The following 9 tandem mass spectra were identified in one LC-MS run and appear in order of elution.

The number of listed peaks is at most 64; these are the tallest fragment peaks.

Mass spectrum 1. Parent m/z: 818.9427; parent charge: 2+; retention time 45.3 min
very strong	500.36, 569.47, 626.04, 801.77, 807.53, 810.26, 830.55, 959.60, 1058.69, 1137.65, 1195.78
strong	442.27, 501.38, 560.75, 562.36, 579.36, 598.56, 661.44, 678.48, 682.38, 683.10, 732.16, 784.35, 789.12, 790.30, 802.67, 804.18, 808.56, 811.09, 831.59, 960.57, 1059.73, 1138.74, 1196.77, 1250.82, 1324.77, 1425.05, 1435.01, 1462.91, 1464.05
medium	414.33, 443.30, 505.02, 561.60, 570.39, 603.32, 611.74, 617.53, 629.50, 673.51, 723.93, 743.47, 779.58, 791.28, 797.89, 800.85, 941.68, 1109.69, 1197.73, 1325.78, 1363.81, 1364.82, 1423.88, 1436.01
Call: GRVEHVESNEILVR (very high)
Elemental formula: C69H117N23O23 | Mass error: +1.0 ppm | Explained intensity: 74% | Protein's organism: Staphylococcus aureus | Measured neutral mass: 1635.871 Da
Annotated peaks:
| m/z | ion |
|---|---|
| 414.33 | a4 |
| 442.27 | b4 |
| 443.30 | b4 13C |
| 500.36 | y4 |
| 501.38 | y4 13C |
| 505.02 | b9^2 |
| 562.36 | b5-NH3 |
| 569.47 | b10^2 |
| 579.36 | b5 |
| 598.56 | y10^2 |
| 626.04 | b11^2 |
| 629.50 | y5 |
| 661.44 | b6-NH3 |
| 678.48 | b6 |
| 682.38 | b12^2 |
| 732.16 | b13^2 |
| 743.47 | y6 |
| 807.53 | b7 |
| 808.56 | b7 13C |
| 810.26 | prec-H2O^2 |
| 830.55 | y7 |
| 831.59 | y7 13C |
| 959.60 | y8 |
| 960.57 | y8 13C |
| 1058.69 | y9 |
| 1059.73 | y9 13C |
| 1137.65 | b10 |
| 1138.74 | b10 13C |
| 1195.78 | y10 |
| 1196.77 | y10 13C |
| 1250.82 | b11 |
| 1324.77 | y11 |
| 1325.78 | y11 13C |
| 1363.81 | b12 |
| 1364.82 | b12 13C |
| 1423.88 | y12 |
| 1462.91 | b13 |
| 1464.05 | b13 13C |

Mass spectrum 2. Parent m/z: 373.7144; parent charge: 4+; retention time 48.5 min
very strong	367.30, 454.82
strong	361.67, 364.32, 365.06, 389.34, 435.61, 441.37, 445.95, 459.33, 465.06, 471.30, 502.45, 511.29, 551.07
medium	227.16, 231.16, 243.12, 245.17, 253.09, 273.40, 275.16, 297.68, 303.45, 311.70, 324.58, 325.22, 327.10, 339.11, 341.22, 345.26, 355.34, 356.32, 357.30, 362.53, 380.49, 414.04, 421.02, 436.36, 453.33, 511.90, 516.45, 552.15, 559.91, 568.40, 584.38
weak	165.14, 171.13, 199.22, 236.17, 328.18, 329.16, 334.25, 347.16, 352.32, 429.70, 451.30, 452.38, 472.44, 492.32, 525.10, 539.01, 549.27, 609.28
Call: VASVNIMNYKPKK (very high)
Elemental formula: C67H114N18O18S | Mass error: +0.4 ppm | Explained intensity: 32% | Protein's organism: Staphylococcus aureus | Measured neutral mass: 1490.828 Da
Annotated peaks:
| m/z | ion |
|---|---|
| 171.13 | b2 |
| 275.16 | y2 |
| 389.34 | y6^2 |
| 441.37 | y11^3 |
| 453.33 | b5-H2O |
| 454.82 | y7^2 |
| 465.06 | y12^3 |
| 471.30 | b5 |
| 472.44 | b5 13C |
| 511.29 | y8^2 |
| 568.40 | y9^2 |
| 584.38 | b6 |

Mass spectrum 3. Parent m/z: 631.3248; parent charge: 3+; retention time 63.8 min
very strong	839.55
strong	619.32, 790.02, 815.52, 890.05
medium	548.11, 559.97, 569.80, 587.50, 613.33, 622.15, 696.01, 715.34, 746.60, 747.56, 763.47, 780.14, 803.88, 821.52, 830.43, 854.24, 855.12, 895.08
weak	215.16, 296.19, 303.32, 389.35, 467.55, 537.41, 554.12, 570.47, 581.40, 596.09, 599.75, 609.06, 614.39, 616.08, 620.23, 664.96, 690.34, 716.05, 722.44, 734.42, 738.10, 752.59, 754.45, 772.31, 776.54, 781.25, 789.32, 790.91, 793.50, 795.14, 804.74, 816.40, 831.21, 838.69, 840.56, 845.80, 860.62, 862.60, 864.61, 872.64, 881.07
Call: ITVSTNDVEAKETDTLR (very high)
Elemental formula: C78H134N22O32 | Mass error: -0.5 ppm | Explained intensity: 49% | Protein's organism: Staphylococcus aureus | Measured neutral mass: 1890.953 Da
Annotated peaks:
| m/z | ion |
|---|---|
| 215.16 | b2 |
| 581.40 | y10^2 |
| 696.01 | y12^2 |
| 746.60 | y13^2 |
| 790.02 | y14^2 |
| 830.43 | b8 |
| 839.55 | y15^2 |
| 890.05 | y16^2 |

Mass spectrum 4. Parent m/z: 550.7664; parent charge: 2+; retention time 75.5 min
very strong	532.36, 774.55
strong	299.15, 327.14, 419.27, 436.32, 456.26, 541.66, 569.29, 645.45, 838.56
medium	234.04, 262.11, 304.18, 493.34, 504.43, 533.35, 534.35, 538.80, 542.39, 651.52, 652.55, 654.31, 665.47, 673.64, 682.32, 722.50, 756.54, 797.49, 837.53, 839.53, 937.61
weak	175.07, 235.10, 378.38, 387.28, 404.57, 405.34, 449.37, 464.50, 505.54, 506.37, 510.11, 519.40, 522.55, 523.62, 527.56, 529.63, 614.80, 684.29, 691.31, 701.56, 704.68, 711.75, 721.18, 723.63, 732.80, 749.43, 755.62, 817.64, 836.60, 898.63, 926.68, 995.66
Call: YYELIDER (very high)
Elemental formula: C50H73N11O17 | Mass error: -0.3 ppm | Explained intensity: 66% | Protein's organism: Staphylococcus aureus | Measured neutral mass: 1099.518 Da
Annotated peaks:
| m/z | ion |
|---|---|
| 299.15 | a2 |
| 304.18 | y2 |
| 327.14 | b2 |
| 419.27 | y3 |
| 456.26 | b3 |
| 532.36 | y4 |
| 533.35 | y4 13C |
| 541.66 | prec-H2O^2 |
| 569.29 | b4 |
| 645.45 | y5 |
| 682.32 | b5 |
| 756.54 | y6-H2O |
| 774.55 | y6 |
| 797.49 | b6 |
| 937.61 | y7 |

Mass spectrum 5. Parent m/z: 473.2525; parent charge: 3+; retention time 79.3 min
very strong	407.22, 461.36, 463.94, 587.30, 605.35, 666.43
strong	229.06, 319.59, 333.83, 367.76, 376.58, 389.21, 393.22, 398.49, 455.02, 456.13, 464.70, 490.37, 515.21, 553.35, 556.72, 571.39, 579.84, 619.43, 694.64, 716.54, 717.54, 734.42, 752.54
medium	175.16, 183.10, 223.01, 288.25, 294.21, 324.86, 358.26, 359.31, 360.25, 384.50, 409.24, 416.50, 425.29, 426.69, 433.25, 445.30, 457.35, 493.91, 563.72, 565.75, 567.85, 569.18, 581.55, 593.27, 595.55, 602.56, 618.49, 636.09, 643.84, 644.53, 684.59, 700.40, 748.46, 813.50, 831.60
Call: SSHIQIFDTTLR (very high)
Elemental formula: C62H100N18O20 | Mass error: -0.3 ppm | Explained intensity: 35% | Protein's organism: Staphylococcus aureus | Measured neutral mass: 1416.736 Da
Annotated peaks:
| m/z | ion |
|---|---|
| 175.16 | y1 or b2 |
| 288.25 | y2 |
| 294.21 | b3-H2O |
| 324.86 | b6-H2O^2 |
| 333.83 | b6^2 |
| 389.21 | y3 |
| 398.49 | b7-H2O^2 |
| 407.22 | b7^2 |
| 425.29 | b4 |
| 433.25 | y7^2 |
| 490.37 | y4 |
| 553.35 | b5 |
| 565.75 | b10^2 |
| 605.35 | y5 |
| 666.43 | b6 |
| 752.54 | y6 |
| 813.50 | b7 |

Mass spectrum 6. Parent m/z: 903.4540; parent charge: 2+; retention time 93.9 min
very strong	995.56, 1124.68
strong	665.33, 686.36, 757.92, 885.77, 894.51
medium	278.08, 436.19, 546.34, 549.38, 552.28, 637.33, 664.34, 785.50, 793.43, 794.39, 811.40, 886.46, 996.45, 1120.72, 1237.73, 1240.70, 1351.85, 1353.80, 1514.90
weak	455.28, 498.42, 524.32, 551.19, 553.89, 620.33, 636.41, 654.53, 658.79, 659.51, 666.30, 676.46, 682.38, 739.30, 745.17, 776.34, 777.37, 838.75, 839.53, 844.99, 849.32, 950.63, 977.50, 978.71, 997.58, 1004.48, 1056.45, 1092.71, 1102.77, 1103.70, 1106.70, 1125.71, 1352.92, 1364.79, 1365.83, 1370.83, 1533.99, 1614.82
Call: QYYNIEPLVHITC[Carbamidomethyl]R (very high)
Elemental formula: C81H124N22O23S | Mass error: +0.2 ppm | Explained intensity: 80% | Protein's organism: Staphylococcus aureus | Measured neutral mass: 1804.893 Da
Annotated peaks:
| m/z | ion |
|---|---|
| 436.19 | y3 |
| 455.28 | b3 |
| 549.38 | y4 |
| 551.19 | b4-H2O |
| 552.28 | b4-NH3 |
| 553.89 | y9-H2O^2 |
| 664.34 | b5-H2O |
| 665.33 | b5-NH3 |
| 666.30 | b5-NH3 13C |
| 676.46 | y11^2 |
| 682.38 | b5 |
| 686.36 | y5 |
| 757.92 | y12^2 |
| 785.50 | y6 |
| 793.43 | b6-H2O |
| 794.39 | b6-NH3 |
| 811.40 | b6 |
| 894.51 | prec-H2O^2 |
| 995.56 | y8 |
| 996.45 | y8 13C |
| 1004.48 | b8-NH3 |
| 1102.77 | b9-H2O |
| 1103.70 | b9-NH3 |
| 1106.70 | y9-H2O |
| 1120.72 | b9 |
| 1124.68 | y9 |
| 1125.71 | y9 13C |
| 1237.73 | y10 |
| 1240.70 | b10-NH3 |
| 1351.85 | y11 |
| 1353.80 | b11-NH3 |
| 1370.83 | b11 |
| 1514.90 | y12 |
| 1614.82 | b13-NH3 |

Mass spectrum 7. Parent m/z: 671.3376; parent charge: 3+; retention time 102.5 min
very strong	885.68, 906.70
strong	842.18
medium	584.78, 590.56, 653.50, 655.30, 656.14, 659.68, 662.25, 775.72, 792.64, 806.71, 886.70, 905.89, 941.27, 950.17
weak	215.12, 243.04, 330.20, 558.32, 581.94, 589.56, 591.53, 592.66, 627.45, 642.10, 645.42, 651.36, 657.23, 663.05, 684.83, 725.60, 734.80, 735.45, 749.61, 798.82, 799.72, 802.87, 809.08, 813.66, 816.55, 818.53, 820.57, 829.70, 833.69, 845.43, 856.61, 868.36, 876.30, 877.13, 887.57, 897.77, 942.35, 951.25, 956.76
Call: IESANENDVDFYNLLKK (high)
Elemental formula: C89H138N22O31 | Mass error: +0.6 ppm | Explained intensity: 42% | Protein's organism: Staphylococcus aureus | Measured neutral mass: 2010.991 Da
Annotated peaks:
| m/z | ion |
|---|---|
| 243.04 | b2 |
| 749.61 | y12^2 |
| 806.71 | y13^2 |
| 842.18 | y14^2 |
| 885.68 | y15^2 |
| 950.17 | y16^2 |

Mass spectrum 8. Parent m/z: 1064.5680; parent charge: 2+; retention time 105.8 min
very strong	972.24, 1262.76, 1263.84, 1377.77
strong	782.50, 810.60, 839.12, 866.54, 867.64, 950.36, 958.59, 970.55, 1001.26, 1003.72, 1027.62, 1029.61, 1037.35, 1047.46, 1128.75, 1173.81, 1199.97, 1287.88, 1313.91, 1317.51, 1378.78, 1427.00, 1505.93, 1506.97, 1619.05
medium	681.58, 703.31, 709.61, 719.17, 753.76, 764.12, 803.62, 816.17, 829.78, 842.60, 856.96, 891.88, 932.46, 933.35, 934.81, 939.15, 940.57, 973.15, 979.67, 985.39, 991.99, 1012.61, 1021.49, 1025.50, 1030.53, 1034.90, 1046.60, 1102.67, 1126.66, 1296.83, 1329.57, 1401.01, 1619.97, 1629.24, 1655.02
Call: ANPNIIKDPELIEEITYR (high)
Elemental formula: C95H154N24O31 | Mass error: +0.1 ppm | Explained intensity: 37% | Protein's organism: Staphylococcus aureus | Measured neutral mass: 2127.121 Da
Annotated peaks:
| m/z | ion |
|---|---|
| 681.58 | y5 |
| 753.76 | y12^2 |
| 866.54 | b8 |
| 867.64 | b8 13C |
| 972.24 | y16^2 |
| 1262.76 | y10 |
| 1263.84 | y10 13C |
| 1377.77 | y11 |
| 1378.78 | y11 13C |
| 1505.93 | y12 |
| 1506.97 | y12 13C |
| 1619.05 | y13 |
| 1619.97 | y13 13C |

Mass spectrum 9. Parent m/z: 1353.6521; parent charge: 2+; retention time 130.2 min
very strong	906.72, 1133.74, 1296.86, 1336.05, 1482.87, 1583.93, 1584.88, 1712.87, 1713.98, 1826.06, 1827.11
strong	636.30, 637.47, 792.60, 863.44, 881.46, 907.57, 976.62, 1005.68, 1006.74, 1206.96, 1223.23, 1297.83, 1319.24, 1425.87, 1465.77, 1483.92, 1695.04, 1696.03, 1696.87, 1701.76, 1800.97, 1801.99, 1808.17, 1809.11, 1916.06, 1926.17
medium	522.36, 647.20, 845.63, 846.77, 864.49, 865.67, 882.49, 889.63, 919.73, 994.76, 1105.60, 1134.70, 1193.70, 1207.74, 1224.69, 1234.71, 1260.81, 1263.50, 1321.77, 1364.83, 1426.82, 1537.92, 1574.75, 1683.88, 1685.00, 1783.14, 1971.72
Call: ATSEYETVLETGEYQVNGVNLFSR (very high)
Elemental formula: C118H180N30O43 | Mass error: +2.8 ppm | Explained intensity: 75% | Protein's organism: Staphylococcus aureus | Measured neutral mass: 2705.290 Da
Annotated peaks:
| m/z | ion |
|---|---|
| 522.36 | y4 |
| 636.30 | y5 |
| 637.47 | y5 13C |
| 792.60 | y7 |
| 863.44 | b8-H2O |
| 864.49 | b8-H2O 13C |
| 881.46 | b8 |
| 882.49 | b8 13C |
| 889.63 | y8-NH3 |
| 906.72 | y8 |
| 907.57 | y8 13C |
| 976.62 | b9-H2O |
| 994.76 | b9 |
| 1005.68 | y9 |
| 1006.74 | y9 13C |
| 1105.60 | b10-H2O |
| 1133.74 | y10 |
| 1134.70 | y10 13C |
| 1224.69 | b11 |
| 1296.86 | y11 |
| 1297.83 | y11 13C |
| 1425.87 | y12 |
| 1426.82 | y12 13C |
| 1482.87 | y13 |
| 1483.92 | y13 13C |
| 1583.93 | y14 |
| 1584.88 | y14 13C |
| 1683.88 | b15-H2O |
| 1695.04 | y15-H2O |
| 1696.03 | y15-H2O 13C |
| 1701.76 | b15 |
| 1712.87 | y15 |
| 1713.98 | y15 13C |
| 1800.97 | b16 |
| 1801.99 | b16 13C |
| 1826.06 | y16 |
| 1827.11 | y16 13C |

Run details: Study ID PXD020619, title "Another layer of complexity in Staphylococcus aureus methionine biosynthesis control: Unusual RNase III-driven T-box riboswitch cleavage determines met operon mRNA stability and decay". The sample material stems from Staphylococcus aureus subsp. aureus str. Newman. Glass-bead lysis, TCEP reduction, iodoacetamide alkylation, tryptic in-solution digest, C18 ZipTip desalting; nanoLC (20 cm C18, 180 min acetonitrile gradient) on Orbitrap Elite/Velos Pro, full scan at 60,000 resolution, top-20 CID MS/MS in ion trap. Proteins were cut into peptides with trypsin. Fragmentation type: CID. Expect fragment mass errors of up to 0.5 m/z.